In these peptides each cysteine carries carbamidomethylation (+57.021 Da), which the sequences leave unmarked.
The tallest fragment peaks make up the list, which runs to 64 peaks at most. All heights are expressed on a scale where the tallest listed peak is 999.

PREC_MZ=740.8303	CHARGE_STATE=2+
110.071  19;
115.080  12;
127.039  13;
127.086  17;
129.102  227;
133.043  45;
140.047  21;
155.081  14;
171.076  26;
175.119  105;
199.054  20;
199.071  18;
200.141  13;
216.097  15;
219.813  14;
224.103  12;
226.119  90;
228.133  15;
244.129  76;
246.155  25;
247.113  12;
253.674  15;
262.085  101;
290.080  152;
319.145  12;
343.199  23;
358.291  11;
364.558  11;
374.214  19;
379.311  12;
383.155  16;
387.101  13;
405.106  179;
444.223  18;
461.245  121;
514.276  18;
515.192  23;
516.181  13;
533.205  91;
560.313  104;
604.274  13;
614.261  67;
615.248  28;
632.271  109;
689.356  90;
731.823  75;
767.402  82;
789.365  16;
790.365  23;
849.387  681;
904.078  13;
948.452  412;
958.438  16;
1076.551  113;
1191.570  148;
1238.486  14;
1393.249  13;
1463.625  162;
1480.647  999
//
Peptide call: CEDKVCEVSGAAR, high
Mods: only the fixed ones
Mass error: +1.0 ppm
Bond coverage: 10 of 12
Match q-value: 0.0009
From protein: Vitellogenin (NEMVEDRAFT_v1g205229, A7S177)
Residues: 1399-1411
Organism: Nematostella vectensis
Observed mass: 1479.646 Da
Termini: one end was not made by the enzyme
Assignments: a1 133.043 | y1 175.119 | SGA internal 216.097 | DK internal 244.129 | y2 246.155 | a2 262.085 | b2 290.080 | DKV internal 343.199 | y4 374.214 | b3 405.106 | y5-NH3 444.223 | y5 461.245 | b4-H2O 515.192 | b4 533.205 | y6 560.313 | a5 604.274 | b5-H2O 614.261 | b5-NH3 615.248 | b5 632.271 | y7 689.356 | parent-H2O^2 731.823 | y8 849.387 | y9 948.452 | y10 1076.551 | y11 1191.570 | parent 1480.647

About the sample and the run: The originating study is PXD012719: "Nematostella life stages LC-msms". Organism: Nematostella vectensis. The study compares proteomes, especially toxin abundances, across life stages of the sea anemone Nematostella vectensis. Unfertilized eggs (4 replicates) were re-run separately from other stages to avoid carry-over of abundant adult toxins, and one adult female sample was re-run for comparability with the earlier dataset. enzyme=trypsin. Data were collected on Q Exactive. Processing: isotope clusters collapsed and converted to charge 1; other peaks left as measured.